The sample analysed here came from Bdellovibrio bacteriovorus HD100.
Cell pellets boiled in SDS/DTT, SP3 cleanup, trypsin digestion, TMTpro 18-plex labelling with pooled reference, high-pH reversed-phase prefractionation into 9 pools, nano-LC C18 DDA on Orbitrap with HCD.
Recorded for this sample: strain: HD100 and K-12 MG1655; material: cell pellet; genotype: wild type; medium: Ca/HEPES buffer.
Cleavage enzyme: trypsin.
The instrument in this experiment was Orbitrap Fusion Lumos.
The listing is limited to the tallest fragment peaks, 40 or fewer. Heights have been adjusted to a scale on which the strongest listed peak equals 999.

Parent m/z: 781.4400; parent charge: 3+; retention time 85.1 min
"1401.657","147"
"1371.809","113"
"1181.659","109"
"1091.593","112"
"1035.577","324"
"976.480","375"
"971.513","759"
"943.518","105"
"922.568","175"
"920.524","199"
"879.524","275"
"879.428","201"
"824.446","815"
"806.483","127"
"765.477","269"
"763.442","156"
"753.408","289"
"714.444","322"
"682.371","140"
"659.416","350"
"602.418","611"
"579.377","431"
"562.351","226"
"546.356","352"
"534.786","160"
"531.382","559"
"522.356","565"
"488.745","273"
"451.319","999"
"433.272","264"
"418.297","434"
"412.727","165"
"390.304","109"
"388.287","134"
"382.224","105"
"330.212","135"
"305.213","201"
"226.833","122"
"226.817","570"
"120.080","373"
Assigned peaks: y1 +K[+304.2071] (451.32); y2 +A (522.36); y3 +H (659.42); y3 2+ (330.21); y4 +F (806.48); y5 +N (920.52); y9 (1371.81); b3 +[+304.2071]-FET (682.37); b4 +A (753.41); b5 +A (824.45); b6 +F (971.51); b8 +PI (1181.66); a6 (943.52); immonium F (120.08); tag ion (305.21)
Sequences that fit:
1) [+304.2071]-FETAAFPIIQNFHAK[+304.2071] (confidence 99%)
Chemical formula: C99[13C]14H170N22[15N]4O27
Monoisotopic mass: 2341.3080 Da
Precursor error: -4.2 ppm
Backbone bonds with an ion: 10 of 14
Protein match: Malonyl CoA-acyl carrier protein transacylase (fabD, Q6MLJ6)
Location: 229-243